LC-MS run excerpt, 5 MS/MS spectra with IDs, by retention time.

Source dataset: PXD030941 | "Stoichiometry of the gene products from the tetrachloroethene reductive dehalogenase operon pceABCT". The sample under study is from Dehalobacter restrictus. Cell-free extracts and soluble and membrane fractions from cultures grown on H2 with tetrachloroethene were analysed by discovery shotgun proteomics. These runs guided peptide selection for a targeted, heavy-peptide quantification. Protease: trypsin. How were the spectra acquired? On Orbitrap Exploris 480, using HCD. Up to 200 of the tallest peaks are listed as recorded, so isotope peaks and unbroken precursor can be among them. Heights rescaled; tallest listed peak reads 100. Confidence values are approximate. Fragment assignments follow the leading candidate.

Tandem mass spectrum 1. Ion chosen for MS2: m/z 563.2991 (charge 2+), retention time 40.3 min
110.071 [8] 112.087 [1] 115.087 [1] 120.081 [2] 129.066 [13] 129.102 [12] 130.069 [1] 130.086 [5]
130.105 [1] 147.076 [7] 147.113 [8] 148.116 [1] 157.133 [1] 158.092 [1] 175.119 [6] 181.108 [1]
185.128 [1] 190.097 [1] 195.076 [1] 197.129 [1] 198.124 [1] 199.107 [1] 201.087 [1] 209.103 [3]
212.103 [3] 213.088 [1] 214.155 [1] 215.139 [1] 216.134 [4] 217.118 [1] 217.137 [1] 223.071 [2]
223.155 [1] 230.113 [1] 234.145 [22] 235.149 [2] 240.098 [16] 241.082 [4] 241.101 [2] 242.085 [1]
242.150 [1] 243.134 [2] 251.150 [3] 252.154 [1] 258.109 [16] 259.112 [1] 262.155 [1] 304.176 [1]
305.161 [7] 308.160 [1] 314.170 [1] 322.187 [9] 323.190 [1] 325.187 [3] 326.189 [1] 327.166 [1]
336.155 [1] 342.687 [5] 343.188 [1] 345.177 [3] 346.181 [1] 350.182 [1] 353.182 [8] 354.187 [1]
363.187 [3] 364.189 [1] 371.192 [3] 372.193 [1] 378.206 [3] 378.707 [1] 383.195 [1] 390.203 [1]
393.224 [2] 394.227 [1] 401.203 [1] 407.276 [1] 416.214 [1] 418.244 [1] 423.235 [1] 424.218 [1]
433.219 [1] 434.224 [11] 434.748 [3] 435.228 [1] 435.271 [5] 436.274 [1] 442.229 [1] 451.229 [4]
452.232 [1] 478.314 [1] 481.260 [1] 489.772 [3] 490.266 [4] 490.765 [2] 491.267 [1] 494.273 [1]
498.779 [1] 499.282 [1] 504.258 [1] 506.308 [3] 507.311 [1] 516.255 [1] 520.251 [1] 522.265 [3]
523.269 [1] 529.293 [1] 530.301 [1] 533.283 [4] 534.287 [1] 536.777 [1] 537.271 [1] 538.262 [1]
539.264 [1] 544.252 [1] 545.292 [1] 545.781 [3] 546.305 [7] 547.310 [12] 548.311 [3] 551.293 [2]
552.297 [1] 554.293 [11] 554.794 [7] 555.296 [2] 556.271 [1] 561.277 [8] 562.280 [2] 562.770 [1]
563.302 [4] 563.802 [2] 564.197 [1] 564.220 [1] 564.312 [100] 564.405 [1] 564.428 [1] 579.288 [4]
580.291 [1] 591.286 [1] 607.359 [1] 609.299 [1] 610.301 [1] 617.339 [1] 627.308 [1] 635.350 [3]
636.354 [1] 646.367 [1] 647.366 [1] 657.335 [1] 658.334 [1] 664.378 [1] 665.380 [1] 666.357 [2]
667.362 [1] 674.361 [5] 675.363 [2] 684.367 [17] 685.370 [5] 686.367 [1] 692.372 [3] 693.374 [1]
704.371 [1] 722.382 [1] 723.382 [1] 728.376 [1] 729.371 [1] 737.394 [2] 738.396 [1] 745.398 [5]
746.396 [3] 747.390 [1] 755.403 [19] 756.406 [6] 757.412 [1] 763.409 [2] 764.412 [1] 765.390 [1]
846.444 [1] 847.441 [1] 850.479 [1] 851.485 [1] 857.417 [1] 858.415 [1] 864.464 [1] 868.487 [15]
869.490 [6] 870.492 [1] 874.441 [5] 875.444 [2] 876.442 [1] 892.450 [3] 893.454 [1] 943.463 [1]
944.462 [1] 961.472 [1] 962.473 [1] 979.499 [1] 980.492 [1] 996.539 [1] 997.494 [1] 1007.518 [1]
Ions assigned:
234.145 → y2
755.403 → y7
684.367 → y6
240.098 → b2-H2O
258.109 → b2
868.487 → y8
129.102 → y1-H2O
547.310 → y5
434.224 → y4
554.293 → prec-H2O++
322.187 → int LAH
110.071 → immonium H
353.182 → b3-H2O
147.113 → y1
561.277 → b5-H2O
554.794 → prec-H2O++ 13C
869.490 → y8 13C
756.406 → y7 13C
130.086 → y1-NH3
745.398 → b7-H2O
674.361 → b6-H2O
685.370 → y6 13C
435.271 → int LAHL
874.441 → b8-H2O
342.687 → y6++
241.082 → b2-NH3
216.134 → y2-H2O
451.229 → int HLAE
490.266 → y9-NH3++
563.302 → prec++
579.288 → b5
251.150 → int HL
345.177 → y3-H2O
371.192 → b3
892.450 → b8
692.372 → b6
434.748 → y8++
548.311 → y5 13C
363.187 → y3
746.396 → b7-H2O 13C
489.772 → y9-H2O++
378.206 → y7++
209.103 → int AH
562.280 → b5-H2O 13C
875.444 → b8-H2O 13C
763.409 → b7
393.224 → int AHLA
675.363 → b6-H2O 13C
563.802 → prec++ 13C
666.357 → y6-H2O
551.293 → a5
555.296 → prec-H2O++ 13C2
490.765 → y9-NH3++ 13C
737.394 → y7-H2O
235.149 → y2 13C
241.101 → b2-H2O 13C
435.228 → y4 13C
343.188 → y6++ 13C
961.472 → b9-H2O
893.454 → b8 13C
354.187 → b3-H2O 13C
259.112 → b2 13C
850.479 → y8-H2O
223.155 → int HL-CO
664.378 → a6
693.374 → b6 13C
764.412 → b7 13C
230.113 → a2
870.492 → y8 13C2
323.190 → int LAH 13C
580.291 → b5 13C
424.218 → b4-H2O
185.128 → int LA
378.707 → y7++ 13C
962.473 → b9-H2O 13C
217.118 → y2-NH3
416.214 → y4-H2O
372.193 → b3 13C
498.779 → y9++
181.108 → int AH-CO
442.229 → b4
452.232 → int HLAE 13C
130.105 → y1-H2O 13C
757.412 → y7 13C2
214.155 → int QL-CO
314.170 → int LAE
529.293 → y5-H2O
686.367 → y6 13C2
157.133 → int LA-CO
667.362 → y6-H2O 13C
851.485 → y8-H2O 13C
552.297 → a5 13C
242.150 → int QL
401.203 → int LAES
346.181 → y3-H2O 13C
738.396 → y7-H2O 13C
665.380 → a6 13C
436.274 → int LAHL 13C
201.087 → int AE
876.442 → b8-H2O 13C2
499.282 → y9++ 13C
148.116 → y1 13C
394.227 → int AHLA 13C
217.137 → y2-H2O 13C
996.539 → y9
491.267 → y9-NH3++ 13C2
530.301 → y5-H2O 13C
252.154 → int HL 13C
364.189 → y3 13C
242.085 → b2-NH3 13C
Peptide candidates:
1. EQLAHLAESK [firm]

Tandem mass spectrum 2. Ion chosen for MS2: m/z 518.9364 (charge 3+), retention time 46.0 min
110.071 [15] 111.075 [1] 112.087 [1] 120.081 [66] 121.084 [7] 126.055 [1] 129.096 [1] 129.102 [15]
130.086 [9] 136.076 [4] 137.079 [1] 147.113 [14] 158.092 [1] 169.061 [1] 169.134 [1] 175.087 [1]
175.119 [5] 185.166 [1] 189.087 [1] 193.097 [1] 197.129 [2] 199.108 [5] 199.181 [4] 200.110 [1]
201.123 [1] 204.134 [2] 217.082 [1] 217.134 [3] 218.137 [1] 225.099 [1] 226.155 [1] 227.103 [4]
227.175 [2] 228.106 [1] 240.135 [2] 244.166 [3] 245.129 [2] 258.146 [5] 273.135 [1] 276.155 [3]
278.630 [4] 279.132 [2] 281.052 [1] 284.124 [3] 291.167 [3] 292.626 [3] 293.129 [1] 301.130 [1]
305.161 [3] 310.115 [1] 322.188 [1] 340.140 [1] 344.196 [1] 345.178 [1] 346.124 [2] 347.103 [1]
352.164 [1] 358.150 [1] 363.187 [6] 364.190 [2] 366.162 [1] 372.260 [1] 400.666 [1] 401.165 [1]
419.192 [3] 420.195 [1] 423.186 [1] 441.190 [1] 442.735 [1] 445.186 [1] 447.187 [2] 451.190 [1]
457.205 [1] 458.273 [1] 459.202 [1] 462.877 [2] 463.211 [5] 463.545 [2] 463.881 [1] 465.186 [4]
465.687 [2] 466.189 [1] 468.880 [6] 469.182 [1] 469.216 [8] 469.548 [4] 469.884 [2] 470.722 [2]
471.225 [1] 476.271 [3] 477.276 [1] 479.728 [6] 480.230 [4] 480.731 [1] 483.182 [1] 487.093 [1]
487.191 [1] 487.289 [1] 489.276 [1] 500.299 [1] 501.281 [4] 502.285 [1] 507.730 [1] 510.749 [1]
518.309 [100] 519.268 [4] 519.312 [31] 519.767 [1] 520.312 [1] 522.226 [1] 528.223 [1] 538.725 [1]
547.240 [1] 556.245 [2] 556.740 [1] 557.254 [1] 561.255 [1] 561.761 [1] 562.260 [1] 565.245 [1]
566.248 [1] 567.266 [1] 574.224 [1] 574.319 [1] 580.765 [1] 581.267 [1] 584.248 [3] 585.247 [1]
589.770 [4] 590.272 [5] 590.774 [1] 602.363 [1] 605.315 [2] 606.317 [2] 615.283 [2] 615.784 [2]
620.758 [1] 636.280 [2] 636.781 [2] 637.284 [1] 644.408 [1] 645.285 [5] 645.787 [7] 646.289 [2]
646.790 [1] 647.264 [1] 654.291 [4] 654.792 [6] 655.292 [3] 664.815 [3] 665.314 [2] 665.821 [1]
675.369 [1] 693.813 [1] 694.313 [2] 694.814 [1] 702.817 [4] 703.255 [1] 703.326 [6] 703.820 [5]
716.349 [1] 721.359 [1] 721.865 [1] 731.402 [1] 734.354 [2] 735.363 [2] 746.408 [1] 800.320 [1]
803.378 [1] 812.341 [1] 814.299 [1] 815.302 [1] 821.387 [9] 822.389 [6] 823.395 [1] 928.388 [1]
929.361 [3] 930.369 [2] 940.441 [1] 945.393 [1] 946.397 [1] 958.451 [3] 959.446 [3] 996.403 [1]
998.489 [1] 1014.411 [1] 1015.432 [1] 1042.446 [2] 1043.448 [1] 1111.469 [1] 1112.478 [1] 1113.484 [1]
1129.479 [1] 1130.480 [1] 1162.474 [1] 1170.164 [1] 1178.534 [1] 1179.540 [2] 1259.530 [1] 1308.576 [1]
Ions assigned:
129.102 → y1-H2O
110.071 → immonium H
147.113 → y1
130.086 → y1-NH3
199.181 → a2
664.815 → y13++
291.167 → y3
615.283 → y12++
227.175 → b2
204.134 → y2
665.314 → y13++ 13C
615.784 → y12++ 13C
721.359 → y14++
665.821 → y13++ 13C2
746.408 → y8
487.289 → y5
574.319 → y6
675.369 → y7
111.075 → immonium H 13C
721.865 → y14++ 13C
998.489 → y10
Peptide candidates:
1. ILVC(cam)ADHATSPVSGK [firm]

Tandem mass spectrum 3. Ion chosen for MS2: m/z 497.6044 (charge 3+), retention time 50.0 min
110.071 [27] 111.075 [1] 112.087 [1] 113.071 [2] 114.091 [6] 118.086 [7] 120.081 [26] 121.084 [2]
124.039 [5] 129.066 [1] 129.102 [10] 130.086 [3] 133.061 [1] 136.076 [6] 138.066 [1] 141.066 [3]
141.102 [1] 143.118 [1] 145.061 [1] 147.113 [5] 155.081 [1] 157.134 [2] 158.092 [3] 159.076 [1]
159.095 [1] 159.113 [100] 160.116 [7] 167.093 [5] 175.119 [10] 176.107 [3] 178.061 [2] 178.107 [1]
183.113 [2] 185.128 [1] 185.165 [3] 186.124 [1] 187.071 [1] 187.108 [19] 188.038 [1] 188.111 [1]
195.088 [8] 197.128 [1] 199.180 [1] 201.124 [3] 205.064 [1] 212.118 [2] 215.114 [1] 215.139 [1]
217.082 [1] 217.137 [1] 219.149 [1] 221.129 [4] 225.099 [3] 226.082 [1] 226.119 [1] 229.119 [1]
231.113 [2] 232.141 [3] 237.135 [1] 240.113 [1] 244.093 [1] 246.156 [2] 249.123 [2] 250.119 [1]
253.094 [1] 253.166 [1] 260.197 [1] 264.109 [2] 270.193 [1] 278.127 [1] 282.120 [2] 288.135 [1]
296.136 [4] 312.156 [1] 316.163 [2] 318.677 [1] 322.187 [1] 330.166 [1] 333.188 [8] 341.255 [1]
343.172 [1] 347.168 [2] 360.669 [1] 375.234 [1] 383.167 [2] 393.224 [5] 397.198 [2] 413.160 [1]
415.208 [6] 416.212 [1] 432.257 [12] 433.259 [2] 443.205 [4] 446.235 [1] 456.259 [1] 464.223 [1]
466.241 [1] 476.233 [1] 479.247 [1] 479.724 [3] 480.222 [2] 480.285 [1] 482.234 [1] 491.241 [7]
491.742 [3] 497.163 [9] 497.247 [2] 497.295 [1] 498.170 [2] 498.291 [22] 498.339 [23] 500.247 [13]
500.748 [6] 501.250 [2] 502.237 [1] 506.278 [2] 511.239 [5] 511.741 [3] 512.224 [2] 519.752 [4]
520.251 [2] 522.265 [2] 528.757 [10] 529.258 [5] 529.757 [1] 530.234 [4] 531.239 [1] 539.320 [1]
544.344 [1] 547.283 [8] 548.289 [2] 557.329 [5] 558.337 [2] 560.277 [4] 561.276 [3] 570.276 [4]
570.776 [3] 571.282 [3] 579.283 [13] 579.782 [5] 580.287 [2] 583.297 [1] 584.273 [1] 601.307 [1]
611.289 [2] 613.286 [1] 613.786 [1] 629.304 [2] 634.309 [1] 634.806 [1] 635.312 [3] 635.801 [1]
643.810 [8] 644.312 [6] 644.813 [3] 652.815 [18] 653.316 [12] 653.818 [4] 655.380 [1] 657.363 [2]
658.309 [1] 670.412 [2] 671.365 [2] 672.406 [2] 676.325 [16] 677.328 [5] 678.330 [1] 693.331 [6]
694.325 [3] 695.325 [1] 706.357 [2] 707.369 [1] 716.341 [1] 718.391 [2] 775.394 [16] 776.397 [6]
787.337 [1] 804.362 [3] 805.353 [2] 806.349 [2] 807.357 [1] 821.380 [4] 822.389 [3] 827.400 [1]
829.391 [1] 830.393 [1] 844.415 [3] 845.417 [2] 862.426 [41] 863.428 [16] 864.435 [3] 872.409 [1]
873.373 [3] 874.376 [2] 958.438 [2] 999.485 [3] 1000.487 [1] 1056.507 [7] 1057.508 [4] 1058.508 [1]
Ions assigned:
120.081 → immonium F
579.283 → y5
175.119 → y1
693.331 → y6
557.329 → b5
393.224 → y3
821.380 → y7
158.092 → y1-NH3
804.362 → y7-NH3
822.389 → y7 13C
670.412 → b6
121.084 → immonium F 13C
580.287 → y5 13C
522.265 → y4
347.168 → y6++
246.156 → y2
558.337 → b5 13C
112.087 → immonium R-NH3
539.320 → b5-H2O
341.255 → b3
Peptide candidates:
1. KVLSEIQNGEFAR [good]

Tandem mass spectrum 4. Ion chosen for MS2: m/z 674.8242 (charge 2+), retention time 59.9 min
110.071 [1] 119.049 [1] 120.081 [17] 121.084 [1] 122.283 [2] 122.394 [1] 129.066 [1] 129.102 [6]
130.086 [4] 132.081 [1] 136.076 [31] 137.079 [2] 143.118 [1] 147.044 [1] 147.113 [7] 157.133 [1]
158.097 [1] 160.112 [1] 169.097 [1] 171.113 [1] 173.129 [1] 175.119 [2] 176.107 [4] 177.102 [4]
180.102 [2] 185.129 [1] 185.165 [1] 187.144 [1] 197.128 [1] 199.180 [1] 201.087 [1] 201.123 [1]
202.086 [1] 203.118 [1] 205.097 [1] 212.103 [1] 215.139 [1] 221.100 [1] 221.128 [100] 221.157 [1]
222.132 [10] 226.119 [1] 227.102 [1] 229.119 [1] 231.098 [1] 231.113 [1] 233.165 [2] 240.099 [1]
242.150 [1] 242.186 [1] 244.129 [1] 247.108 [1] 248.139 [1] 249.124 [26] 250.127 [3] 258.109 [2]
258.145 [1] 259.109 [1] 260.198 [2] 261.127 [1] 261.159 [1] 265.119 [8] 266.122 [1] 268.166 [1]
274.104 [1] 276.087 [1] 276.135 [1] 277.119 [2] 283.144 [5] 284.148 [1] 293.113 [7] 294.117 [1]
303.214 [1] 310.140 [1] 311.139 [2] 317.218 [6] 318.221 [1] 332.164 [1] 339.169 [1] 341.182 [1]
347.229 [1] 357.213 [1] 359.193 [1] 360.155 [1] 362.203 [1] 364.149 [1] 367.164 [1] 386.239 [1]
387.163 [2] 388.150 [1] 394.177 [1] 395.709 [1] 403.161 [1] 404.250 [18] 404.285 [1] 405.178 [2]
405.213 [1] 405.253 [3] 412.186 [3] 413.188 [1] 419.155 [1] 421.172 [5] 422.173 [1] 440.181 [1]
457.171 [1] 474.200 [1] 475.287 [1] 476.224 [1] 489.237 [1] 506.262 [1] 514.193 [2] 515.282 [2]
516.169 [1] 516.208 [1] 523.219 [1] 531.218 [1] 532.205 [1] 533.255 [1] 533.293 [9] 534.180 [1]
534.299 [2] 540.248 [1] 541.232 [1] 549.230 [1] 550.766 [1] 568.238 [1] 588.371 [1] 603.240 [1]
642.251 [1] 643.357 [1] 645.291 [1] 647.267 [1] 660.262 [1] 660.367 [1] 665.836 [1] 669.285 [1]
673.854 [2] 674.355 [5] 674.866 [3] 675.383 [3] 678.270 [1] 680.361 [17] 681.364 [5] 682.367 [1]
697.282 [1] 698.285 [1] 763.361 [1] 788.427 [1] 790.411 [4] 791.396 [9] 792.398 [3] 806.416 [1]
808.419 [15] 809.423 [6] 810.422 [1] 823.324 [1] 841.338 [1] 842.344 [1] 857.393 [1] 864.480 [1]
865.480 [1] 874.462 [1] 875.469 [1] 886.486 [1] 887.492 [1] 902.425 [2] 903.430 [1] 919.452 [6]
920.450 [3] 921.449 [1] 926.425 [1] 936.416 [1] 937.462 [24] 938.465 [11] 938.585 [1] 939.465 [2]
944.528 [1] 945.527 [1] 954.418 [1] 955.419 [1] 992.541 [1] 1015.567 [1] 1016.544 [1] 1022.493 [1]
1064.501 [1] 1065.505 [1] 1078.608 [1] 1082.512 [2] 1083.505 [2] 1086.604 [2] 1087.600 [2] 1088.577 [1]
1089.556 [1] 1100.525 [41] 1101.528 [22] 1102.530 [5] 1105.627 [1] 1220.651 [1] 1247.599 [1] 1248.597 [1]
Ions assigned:
221.128 → a2
1100.525 → y9
136.076 → immonium Y
249.124 → b2
937.462 → y8
1101.528 → y9 13C
404.250 → y4
120.081 → immonium F
680.361 → y6
808.419 → y7
938.465 → y8 13C
222.132 → a2 13C
533.293 → y5
791.396 → y7-NH3
265.119 → int YE-CO
293.113 → int YE
147.113 → y1
809.423 → y7 13C
129.102 → y1-H2O
919.452 → y8-H2O
317.218 → y3
421.172 → int YEQ
283.144 → int FY-CO
681.364 → y6 13C
1102.530 → y9 13C2
790.411 → y7-H2O
130.086 → y1-NH3
920.450 → y8-H2O 13C
792.398 → y7-NH3 13C
250.127 → b2 13C
412.186 → b3
1083.505 → y9-NH3
258.109 → int EQ
515.282 → y5-H2O
260.198 → y2
534.299 → y5 13C
405.178 → int EQF
277.119 → int FE
939.465 → y8 13C2
387.163 → int EQF-H2O
311.139 → int FY
137.079 → immonium Y 13C
1082.512 → y9-H2O
231.113 → b2-H2O
240.099 → int EQ-H2O
395.709 → y7-H2O++
394.177 → b3-H2O
121.084 → immonium F 13C
568.238 → int FYEQ
276.135 → int QF
440.181 → int FYE
523.219 → b4-H2O
1247.599 → y10
810.422 → y7 13C2
422.173 → int FYE-H2O
294.117 → int YE 13C
171.113 → int GL
266.122 → int YE-CO 13C
1248.597 → y10 13C
403.161 → int YEQ-H2O
259.109 → int FE-H2O
541.232 → b4
284.148 → int FY-CO 13C
364.149 → int FES
386.239 → y4-H2O
258.145 → y5-H2O++
143.118 → int GL-CO
413.188 → b3 13C
921.449 → y8-H2O 13C2
682.367 → y6 13C2
274.104 → int ESG
550.766 → y9++
318.221 → y3 13C
248.139 → int QF-CO
669.285 → b5
242.186 → y2-H2O
Peptide candidates:
1. TFYEQFESGLK [firm]
Another precursor seems to contribute: KDIQEFIQSIK (2+, m/z 674.88): b2 244.129, y3 347.229, b3 357.213, y4 475.287, y5 588.371, y7 864.480, b7 874.462, y8 992.541, b9 1089.556, y9 1105.627, y10 1220.651

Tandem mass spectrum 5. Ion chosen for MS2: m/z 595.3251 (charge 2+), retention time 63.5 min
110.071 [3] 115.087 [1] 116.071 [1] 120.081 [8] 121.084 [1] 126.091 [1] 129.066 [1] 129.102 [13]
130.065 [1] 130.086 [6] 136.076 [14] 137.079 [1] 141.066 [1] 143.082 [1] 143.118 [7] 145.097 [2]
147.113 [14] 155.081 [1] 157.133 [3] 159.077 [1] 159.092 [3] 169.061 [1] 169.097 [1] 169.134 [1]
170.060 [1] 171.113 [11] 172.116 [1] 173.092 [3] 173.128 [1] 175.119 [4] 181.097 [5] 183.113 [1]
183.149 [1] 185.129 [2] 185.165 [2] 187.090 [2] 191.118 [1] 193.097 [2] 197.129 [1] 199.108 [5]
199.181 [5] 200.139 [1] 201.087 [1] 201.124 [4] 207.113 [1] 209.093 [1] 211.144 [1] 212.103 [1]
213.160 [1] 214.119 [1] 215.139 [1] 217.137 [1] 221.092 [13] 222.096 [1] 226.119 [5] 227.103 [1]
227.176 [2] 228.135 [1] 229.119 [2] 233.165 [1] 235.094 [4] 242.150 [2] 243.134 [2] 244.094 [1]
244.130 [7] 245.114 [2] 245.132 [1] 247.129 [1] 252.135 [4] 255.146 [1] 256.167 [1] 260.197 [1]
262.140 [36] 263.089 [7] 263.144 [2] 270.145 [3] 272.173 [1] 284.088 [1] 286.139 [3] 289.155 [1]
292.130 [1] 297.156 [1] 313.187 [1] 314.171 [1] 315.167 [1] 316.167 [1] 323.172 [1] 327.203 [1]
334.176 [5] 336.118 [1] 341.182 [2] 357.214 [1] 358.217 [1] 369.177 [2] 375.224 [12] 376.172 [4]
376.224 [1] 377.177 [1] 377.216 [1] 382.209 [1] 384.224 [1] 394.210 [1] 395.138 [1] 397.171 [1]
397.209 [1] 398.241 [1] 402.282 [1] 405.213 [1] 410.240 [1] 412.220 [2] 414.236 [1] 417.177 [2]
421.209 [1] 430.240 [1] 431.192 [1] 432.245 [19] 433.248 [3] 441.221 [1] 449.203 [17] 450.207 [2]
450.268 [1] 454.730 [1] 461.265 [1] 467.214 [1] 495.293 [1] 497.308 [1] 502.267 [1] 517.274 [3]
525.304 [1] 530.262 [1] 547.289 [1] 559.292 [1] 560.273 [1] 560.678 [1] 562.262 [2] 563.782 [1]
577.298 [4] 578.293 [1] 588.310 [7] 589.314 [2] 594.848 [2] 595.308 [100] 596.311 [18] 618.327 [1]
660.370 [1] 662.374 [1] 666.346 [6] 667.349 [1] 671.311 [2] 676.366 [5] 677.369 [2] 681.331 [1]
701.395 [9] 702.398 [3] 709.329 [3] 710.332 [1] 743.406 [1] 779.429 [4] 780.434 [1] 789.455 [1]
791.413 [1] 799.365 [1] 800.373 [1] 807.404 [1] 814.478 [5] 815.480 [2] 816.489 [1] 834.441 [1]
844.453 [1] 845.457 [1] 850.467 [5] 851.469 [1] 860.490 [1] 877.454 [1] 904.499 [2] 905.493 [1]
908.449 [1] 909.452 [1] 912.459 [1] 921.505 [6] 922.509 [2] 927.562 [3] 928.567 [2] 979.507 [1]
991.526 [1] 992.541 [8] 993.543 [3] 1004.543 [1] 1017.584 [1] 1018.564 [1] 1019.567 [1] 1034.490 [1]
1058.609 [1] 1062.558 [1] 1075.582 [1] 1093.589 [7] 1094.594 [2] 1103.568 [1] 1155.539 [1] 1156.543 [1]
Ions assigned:
701.395 → y7
263.089 → b2
588.310 → y6
814.478 → y8
235.094 → a2
376.172 → b3
175.119 → y1
927.562 → y9
702.398 → y7 13C
517.274 → y5
815.480 → y8 13C
928.567 → y9 13C
589.314 → y6 13C
255.146 → y2-NH3
816.489 → y8 13C2
430.240 → y4
1058.609 → y10
272.173 → y2
377.177 → b3 13C
Peptide candidates:
1. MMLILASASPR [good]
Another precursor seems to contribute: TAILESLSDIK (2+, m/z 595.34): y1 147.113, b2 173.092, y2 260.197, y3 375.224, y6 662.374, y7 791.413, y8 904.499, y9 1017.584